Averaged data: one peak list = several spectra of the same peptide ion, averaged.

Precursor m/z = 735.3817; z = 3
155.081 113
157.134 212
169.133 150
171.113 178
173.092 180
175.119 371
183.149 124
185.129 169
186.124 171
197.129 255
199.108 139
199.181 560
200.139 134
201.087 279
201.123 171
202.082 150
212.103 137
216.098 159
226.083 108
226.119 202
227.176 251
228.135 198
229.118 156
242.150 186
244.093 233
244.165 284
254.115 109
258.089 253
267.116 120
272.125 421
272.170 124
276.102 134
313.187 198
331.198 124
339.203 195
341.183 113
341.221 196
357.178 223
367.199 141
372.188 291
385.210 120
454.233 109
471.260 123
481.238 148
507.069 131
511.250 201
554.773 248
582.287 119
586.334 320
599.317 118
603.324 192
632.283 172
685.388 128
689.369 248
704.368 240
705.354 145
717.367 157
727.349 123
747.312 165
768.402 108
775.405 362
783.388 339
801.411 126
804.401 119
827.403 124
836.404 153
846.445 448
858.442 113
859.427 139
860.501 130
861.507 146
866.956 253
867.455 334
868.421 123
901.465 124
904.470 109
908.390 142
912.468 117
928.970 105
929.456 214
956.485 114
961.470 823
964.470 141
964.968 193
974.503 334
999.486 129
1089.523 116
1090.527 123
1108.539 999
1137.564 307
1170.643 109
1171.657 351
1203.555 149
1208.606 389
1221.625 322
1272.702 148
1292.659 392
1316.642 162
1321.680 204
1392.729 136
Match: EAAIQVSNVAIFNAATGK[Carboxymethyl]ADR (confidence 0.98)
Formula: C94H154N28O33; Calculated mass: 2203.1233 Da; Intensity explained: 30%; Backbone bonds with an ion: 10 of 20; Species: Escherichia coli; Order not fixed by the main ion series: E1-A2, V6-V9, N13-A15, T16-D20
Marked peaks: 173.092: a_2, 175.119: y_1, 201.087: b_2, 254.115: b_3-H2O, 272.125: b_3, 313.187: internal-AIQ, 341.221: internal-IQV, 367.199: b_4-H2O, 372.188: internal-SNVA, 385.210: b_4, 481.238: y_9(2+), 554.773: y_10(2+), 705.354: y_6, 846.445: y_16(2+), 901.465: y_17-H2O(2+), 961.470: y_9, 1090.527: y_10-H2O, 1108.539: y_10, 1221.625: y_11, 1292.659: y_12

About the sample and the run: Material from Escherichia coli was analysed. The peptide ions were fragmented by HCD.